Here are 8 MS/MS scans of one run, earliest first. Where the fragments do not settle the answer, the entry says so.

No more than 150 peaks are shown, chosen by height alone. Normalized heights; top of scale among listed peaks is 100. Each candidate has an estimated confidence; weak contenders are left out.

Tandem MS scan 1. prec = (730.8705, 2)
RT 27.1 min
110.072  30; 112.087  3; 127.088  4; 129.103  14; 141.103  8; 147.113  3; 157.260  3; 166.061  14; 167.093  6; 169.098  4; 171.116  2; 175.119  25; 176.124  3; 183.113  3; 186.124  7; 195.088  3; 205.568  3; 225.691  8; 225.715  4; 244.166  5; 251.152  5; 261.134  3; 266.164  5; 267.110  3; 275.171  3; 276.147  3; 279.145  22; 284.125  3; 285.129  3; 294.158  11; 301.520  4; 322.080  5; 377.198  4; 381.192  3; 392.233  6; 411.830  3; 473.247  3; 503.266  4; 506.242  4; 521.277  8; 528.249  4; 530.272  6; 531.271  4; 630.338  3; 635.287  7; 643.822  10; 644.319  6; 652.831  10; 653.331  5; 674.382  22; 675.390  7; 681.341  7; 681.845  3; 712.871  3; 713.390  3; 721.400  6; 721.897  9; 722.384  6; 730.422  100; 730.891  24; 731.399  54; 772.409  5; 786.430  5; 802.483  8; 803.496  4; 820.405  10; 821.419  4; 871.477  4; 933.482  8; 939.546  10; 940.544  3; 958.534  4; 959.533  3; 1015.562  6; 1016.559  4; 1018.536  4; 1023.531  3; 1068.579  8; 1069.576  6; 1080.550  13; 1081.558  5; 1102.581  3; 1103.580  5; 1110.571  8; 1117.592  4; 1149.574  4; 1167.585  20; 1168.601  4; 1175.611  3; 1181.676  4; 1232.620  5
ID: VGHSFIK[+57.0215]EEMAR
Probability correct: 75%
Alternative assignments: none of these (25%)
Assigned peaks: 175.119 [y1]; 377.198 [y3]; 506.242 [y4]; 635.287 [y5]; 820.405 [y6]; 933.482 [y7]; 1080.550 [y8]; 1167.585 [y9]; 652.831 [y10(2+)]; 681.341 [y11(2+)]; 294.158 [b3]; 381.192 [b4]; 528.249 [b5]; 643.822 [b11(2+)]; 1149.574 [y9-H2O]; 276.147 [b3-H2O]; 129.103 [a2]; 266.164 [a3]; 110.072 [H immonium]; 112.087 [R-NH3 immonium]; 176.124 [y1+i]; 644.319 [b11(2+)+i]; 653.331 [y10(2+)+i]; 681.845 [y11(2+)+i]; 1081.558 [y8+i]

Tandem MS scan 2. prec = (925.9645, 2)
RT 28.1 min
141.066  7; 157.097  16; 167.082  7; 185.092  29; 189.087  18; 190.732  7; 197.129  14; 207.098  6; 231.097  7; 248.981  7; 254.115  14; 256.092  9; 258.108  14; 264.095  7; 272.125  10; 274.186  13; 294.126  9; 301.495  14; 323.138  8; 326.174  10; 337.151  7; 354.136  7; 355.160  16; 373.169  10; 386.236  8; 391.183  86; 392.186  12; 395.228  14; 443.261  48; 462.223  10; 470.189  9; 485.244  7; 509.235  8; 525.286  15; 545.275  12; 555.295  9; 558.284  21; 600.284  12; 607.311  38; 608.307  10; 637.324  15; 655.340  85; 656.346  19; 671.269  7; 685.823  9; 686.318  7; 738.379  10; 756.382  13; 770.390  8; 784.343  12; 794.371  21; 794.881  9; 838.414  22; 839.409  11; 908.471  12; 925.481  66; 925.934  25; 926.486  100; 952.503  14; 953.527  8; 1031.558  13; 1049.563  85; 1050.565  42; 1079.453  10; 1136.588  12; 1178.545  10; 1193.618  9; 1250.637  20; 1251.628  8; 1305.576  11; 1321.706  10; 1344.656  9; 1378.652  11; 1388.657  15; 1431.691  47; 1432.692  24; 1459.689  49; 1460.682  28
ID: ITEEGAGGSPPVTPN[+0.9840]GPAAK
Probability correct: 99%
Alternative assignments: none close
Molecular formula: C79H127N21O30
Precursor mass error: +4.7 ppm
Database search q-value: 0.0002
Assigned peaks: 386.236 [y4]; 443.261 [y5]; 558.284 [y6]; 655.340 [y7]; 756.382 [y8]; 952.503 [y10]; 1049.563 [y11]; 525.286 [y11(2+)]; 1136.588 [y12]; 1193.618 [y13]; 1250.637 [y14]; 738.379 [y8-H2O]; 838.414 [y9-NH3]; 1031.558 [y11-H2O]; 197.129 [b2-H2O]; 326.174 [b3-H2O]; 784.343 [b9-H2O]; 1178.545 [b13-H2O]; 258.108 [internal EGA]; 395.228 [internal PPVT]; 509.235 [internal PN[+0.9840]GPAA]; 607.311 [internal PPVTPN[+0.9840]]; 656.346 [y7+i]; 1050.565 [y11+i]

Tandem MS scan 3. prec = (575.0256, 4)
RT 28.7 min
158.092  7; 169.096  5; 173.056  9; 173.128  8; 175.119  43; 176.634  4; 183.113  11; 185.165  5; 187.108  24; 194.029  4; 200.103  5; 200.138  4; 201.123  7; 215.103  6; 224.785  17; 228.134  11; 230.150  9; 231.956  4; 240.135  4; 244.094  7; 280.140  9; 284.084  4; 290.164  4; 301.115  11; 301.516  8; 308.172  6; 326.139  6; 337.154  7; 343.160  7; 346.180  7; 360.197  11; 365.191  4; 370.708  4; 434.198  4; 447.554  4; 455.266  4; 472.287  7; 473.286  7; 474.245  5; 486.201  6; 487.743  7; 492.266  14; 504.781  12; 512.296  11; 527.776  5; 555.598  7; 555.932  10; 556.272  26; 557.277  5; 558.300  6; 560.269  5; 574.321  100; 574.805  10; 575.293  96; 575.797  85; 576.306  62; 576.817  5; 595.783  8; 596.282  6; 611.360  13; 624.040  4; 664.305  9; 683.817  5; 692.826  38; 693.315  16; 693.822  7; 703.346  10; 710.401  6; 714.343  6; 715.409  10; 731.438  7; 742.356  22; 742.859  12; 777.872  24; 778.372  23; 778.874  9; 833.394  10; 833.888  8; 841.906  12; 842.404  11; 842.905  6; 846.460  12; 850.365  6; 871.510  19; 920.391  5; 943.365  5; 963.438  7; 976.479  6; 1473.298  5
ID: GDQVDVQAVGHTDRDGTAPMAR via the M+1 peak
Probability correct: 99%
Alternative assignments: none close
Molecular formula: C92H150N32O35S
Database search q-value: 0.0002
Assigned peaks: 175.119 [y1]; 474.245 [y4]; 703.346 [y7]; 487.743 [y9(2+)]; 595.783 [y11(2+)]; 664.305 [y12(2+)]; 692.826 [y13(2+)]; 742.356 [y14(2+)]; 777.872 [y15(2+)]; 841.906 [y16(2+)]; 173.056 [b2]; 301.115 [b3]; 158.092 [y1-NH3]; 683.817 [y13-H2O(2+)]; 833.394 [y16-NH3(2+)]; 284.084 [b3-NH3]; 228.134 [internal AVG]; 343.160 [internal DQV]; 365.191 [internal AVGH]; 596.282 [y11(2+)+i]; 742.859 [y14(2+)+i]; 778.372 [y15(2+)+i]; 778.874 [y15(2+)+2i]; 833.888 [y16-NH3(2+)+i]; 842.404 [y16(2+)+i]; 842.905 [y16(2+)+2i]

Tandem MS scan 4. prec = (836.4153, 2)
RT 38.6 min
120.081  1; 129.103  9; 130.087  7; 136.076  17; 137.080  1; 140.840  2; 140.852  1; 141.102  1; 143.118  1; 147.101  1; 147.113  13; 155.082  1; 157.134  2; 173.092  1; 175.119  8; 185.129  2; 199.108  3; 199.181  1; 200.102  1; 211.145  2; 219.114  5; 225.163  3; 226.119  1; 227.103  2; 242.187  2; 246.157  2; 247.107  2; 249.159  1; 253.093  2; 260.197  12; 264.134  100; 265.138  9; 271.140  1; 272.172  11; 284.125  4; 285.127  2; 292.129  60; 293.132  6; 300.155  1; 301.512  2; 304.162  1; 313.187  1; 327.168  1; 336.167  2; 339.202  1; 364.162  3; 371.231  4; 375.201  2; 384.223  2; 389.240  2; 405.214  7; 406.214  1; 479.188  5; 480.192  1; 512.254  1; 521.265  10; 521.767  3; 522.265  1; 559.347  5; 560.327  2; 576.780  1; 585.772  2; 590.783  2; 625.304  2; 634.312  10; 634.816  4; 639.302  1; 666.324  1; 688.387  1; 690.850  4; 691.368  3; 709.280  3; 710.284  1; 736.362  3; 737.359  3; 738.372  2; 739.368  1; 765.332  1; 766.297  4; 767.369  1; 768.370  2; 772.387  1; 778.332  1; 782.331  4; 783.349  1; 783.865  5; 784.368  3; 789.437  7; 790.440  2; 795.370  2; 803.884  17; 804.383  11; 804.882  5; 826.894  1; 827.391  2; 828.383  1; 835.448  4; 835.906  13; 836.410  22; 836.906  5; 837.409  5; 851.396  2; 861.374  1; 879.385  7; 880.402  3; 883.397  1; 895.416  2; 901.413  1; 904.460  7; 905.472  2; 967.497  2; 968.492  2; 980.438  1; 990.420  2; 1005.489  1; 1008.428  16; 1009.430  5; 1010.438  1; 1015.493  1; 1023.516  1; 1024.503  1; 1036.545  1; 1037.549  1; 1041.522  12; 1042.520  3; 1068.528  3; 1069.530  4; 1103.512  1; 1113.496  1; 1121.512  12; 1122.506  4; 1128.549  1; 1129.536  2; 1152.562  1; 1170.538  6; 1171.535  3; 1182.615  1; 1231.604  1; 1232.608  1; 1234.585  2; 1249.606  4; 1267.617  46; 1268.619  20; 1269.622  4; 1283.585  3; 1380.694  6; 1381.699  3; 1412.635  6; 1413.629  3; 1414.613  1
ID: [+57.0215]-AYLPEHDTEGLEIK
Probability correct: 70%
Alternative assignments: none of these (30%)
Assigned peaks: 147.113 [y1]; 260.197 [y2]; 389.240 [y3]; 559.347 [y5]; 688.387 [y6]; 789.437 [y7]; 904.460 [y8]; 1041.522 [y9]; 521.265 [y9(2+)]; 1267.617 [y11]; 634.312 [y11(2+)]; 1380.694 [y12]; 690.850 [y12(2+)]; 772.387 [y13(2+)]; 292.129 [b2]; 405.214 [b3]; 768.370 [b6]; 883.397 [b7]; 1113.496 [b9]; 1283.585 [b11]; 1412.635 [b12]; 129.103 [y1-H2O]; 130.087 [y1-NH3]; 242.187 [y2-H2O]; 371.231 [y3-H2O]; 1023.516 [y9-H2O]; 1024.503 [y9-NH3]; 512.254 [y9-H2O(2+)]; 1152.562 [y10-H2O]; 576.780 [y10-H2O(2+)]; 1249.606 [y11-H2O]; 625.304 [y11-H2O(2+)]; 264.134 [a2]; 199.108 [internal PE-CO]; 211.145 [internal LP]; 227.103 [internal PE]; 253.093 [internal HD]; 300.155 [internal EGL]; 364.162 [internal PEH]; 479.188 [internal PEHD]; 709.280 [internal PEHDTE]; 136.076 [Y immonium]; 137.080 [Y immonium+i]; 265.138 [a2+i]; 293.132 [b2+i]; 406.214 [b3+i]; 480.192 [internal PEHD+i]; 521.767 [y9(2+)+i]; 522.265 [y9(2+)+2i]; 634.816 [y11(2+)+i]; 710.284 [internal PEHDTE+i]; 790.440 [y7+i]; 1042.520 [y9+i]; 1268.619 [y11+i]; 1269.622 [y11+2i]; 1381.699 [y12+i]; 1413.629 [b12+i]

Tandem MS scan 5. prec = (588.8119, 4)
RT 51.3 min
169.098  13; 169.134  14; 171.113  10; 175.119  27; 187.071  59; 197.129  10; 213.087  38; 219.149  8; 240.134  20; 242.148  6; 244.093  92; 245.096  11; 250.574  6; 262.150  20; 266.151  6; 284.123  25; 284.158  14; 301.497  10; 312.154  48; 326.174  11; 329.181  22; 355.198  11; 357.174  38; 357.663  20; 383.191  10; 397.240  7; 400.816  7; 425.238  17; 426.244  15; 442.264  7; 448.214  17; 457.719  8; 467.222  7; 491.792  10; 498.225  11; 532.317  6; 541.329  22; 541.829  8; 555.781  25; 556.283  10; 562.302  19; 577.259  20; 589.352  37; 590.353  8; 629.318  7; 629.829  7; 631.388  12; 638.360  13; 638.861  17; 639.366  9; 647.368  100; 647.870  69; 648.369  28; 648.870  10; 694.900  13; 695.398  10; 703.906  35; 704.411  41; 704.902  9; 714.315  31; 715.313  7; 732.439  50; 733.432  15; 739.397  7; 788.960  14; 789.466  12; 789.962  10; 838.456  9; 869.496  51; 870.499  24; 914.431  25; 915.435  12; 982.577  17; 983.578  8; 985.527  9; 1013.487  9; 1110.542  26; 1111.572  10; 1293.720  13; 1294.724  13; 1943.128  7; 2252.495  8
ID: ASVPADVDKIVFPVSIHEGESR
Probability correct: 90%
Alternative assignments: none close
Molecular formula: C104H166N28O34
Precursor mass error: +2.7 ppm
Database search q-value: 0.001
Assigned peaks: 175.119 [y1]; 262.150 [y2]; 448.214 [y4]; 577.259 [y5]; 714.315 [y6]; 357.663 [y6(2+)]; 914.431 [y8]; 457.719 [y8(2+)]; 1013.487 [y9]; 1110.542 [y10]; 555.781 [y10(2+)]; 629.318 [y11(2+)]; 355.198 [b4]; 240.134 [b3-H2O]; 266.151 [internal SVP-H2O]; 284.123 [internal PAD]; 284.158 [internal SVP]; 383.191 [internal VPAD]; 467.222 [internal SIHE]; 556.283 [y10(2+)+i]; 715.313 [y6+i]; 915.435 [y8+i]

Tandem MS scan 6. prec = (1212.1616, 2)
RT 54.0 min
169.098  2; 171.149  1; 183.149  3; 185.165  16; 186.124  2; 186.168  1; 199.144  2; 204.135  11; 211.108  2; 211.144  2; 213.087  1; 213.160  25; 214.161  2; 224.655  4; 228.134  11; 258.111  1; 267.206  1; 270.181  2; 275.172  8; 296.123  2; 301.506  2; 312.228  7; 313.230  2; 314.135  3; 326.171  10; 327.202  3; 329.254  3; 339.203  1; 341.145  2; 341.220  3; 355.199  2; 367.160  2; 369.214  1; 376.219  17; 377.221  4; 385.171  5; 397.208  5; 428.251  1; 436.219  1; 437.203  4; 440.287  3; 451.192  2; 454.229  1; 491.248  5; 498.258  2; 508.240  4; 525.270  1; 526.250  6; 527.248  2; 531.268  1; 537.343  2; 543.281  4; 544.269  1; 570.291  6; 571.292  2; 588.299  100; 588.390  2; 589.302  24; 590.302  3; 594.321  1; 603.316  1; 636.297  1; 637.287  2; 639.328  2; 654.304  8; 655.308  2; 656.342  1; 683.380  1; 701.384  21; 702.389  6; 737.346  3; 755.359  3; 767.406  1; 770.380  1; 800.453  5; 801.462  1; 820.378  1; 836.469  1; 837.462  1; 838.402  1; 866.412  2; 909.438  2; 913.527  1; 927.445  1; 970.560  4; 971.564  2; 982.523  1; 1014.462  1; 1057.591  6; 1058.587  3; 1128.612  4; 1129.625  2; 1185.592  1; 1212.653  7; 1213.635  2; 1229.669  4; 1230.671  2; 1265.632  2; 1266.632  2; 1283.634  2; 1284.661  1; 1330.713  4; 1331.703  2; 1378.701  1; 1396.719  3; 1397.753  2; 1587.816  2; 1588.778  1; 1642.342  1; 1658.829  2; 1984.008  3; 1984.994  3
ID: unknown

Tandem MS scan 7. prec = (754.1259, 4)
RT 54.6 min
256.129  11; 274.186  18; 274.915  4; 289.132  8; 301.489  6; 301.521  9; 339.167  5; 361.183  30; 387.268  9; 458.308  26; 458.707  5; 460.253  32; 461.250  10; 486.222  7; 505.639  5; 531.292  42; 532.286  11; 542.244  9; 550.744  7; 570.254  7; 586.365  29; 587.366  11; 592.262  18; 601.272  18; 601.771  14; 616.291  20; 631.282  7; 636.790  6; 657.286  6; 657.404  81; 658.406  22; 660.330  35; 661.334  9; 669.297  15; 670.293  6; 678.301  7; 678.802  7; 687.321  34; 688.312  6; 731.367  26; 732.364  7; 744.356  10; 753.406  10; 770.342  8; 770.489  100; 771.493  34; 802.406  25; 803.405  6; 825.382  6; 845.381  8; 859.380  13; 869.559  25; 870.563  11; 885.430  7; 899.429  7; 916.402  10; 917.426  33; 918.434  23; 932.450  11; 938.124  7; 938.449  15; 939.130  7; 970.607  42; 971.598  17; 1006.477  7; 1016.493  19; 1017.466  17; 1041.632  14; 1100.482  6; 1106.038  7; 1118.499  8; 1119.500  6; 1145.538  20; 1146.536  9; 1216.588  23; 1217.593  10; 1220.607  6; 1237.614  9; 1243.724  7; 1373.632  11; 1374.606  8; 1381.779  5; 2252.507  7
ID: TVASFQNTKFELAAC[+57.0215]KAEVDAAEAVADR via the M+1 peak
Probability correct: 90%
Alternative assignments: none close
Molecular formula: C129H206N36O45S
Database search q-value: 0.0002
Assigned peaks: 361.183 [y3]; 460.253 [y4]; 531.292 [y5]; 660.330 [y6]; 731.367 [y7]; 802.406 [y8]; 917.426 [y9]; 1016.493 [y10]; 1145.538 [y11]; 1216.588 [y12]; 885.430 [y24(3+)]; 938.124 [y26(3+)]; 1106.038 [b20(2+)]; 899.429 [y9-H2O]; 744.356 [y14-NH3(2+)]; 661.334 [y6+i]; 803.405 [y8+i]; 918.434 [y9+i]; 1146.536 [y11+i]; 1217.593 [y12+i]

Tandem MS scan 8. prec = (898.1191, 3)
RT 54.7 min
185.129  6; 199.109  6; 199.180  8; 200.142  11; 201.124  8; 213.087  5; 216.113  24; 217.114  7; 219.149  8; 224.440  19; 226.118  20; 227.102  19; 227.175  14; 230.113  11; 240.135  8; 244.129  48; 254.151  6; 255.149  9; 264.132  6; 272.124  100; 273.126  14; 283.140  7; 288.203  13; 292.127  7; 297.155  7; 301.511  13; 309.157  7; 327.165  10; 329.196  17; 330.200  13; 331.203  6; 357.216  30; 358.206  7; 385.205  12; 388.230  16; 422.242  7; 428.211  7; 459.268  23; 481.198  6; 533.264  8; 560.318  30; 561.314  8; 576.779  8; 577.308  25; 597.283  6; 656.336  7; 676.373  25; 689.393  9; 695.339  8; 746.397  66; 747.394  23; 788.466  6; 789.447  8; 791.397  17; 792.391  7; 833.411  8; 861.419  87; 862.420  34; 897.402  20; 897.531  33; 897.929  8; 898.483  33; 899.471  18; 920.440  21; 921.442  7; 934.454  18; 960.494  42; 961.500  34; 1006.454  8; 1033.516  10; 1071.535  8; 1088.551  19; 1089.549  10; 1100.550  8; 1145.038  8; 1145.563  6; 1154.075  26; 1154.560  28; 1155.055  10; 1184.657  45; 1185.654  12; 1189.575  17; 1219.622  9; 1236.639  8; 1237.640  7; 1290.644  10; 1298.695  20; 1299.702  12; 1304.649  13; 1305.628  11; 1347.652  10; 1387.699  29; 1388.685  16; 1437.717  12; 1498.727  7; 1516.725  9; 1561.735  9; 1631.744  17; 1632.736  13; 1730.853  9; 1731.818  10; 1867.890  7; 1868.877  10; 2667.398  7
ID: N[+0.9840]GVLPQTLHVDEPTTQVDWTAGGVR via the M+1 peak
Probability correct: 90%
Alternative assignments: none close
Molecular formula: C117H183N33O40
Assigned peaks: 388.230 [y4]; 459.268 [y5]; 560.318 [y6]; 746.397 [y7]; 861.419 [y8]; 960.494 [y9]; 1088.551 [y10]; 1189.575 [y11]; 1290.644 [y12]; 1387.699 [y13]; 1516.725 [y14]; 1631.744 [y15]; 1730.853 [y16]; 1867.890 [y17]; 934.454 [y17(2+)]; 1154.075 [y21(2+)]; 272.124 [b3]; 385.205 [b4]; 1304.649 [b12]; 1071.535 [y10-NH3]; 1498.727 [y14-H2O]; 1145.563 [y21-NH3(2+)]; 244.129 [a3]; 357.216 [a4]; 199.109 [internal PT]; 226.118 [internal PQ]; 227.102 [internal EP]; 230.113 [internal QT]; 309.157 [internal PQT-H2O]; 327.165 [internal PQT]; 428.211 [internal PTTQ]; 577.308 [internal PQTLH]; 273.126 [b3+i]; 747.394 [y7+i]; 862.420 [y8+i]; 961.500 [y9+i]; 1089.549 [y10+i]; 1632.736 [y15+i]

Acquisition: Species: Streptomyces peucetius subsp. caesius. Enzyme: trypsin. How were the spectra acquired? On Q Exactive HF, using HCD.